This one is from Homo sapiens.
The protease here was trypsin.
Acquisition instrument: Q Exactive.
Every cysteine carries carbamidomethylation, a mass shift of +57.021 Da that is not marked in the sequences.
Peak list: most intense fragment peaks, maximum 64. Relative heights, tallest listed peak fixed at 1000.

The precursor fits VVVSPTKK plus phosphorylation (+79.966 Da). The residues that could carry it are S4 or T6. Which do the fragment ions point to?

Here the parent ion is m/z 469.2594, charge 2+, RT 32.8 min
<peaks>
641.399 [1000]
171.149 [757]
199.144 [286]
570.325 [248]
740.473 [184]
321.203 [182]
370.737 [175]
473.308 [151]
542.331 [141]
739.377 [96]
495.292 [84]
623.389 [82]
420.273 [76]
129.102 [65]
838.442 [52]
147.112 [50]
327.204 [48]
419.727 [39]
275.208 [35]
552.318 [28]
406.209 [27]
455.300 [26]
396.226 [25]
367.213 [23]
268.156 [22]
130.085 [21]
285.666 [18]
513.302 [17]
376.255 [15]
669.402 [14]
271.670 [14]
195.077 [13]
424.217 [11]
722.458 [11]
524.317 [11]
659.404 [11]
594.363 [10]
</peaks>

y3 at 376.255 and y4 at 473.308 can be matched with the modification on S4, but not with it on T6. Assigned site S4: VVVS[Phospho]PTKK.

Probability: 99%
Ions assigned:
y1	147.112
y2	275.208
y3	376.255
y4	473.308
y6	739.377
y7	838.442
y7^2+	419.727
b2	199.144
y1-H2O	129.102
y1-NH3	130.085
y4-H2O	455.300
y5-H3PO4	542.331
y5-H3PO4^2+	271.670
y6-H3PO4	641.399
y6-H3PO4^2+	321.203
y7-H3PO4	740.473
y7-H3PO4^2+	370.737
a2	171.149
precursor-H3PO4^2+	420.273
PTK internal	327.204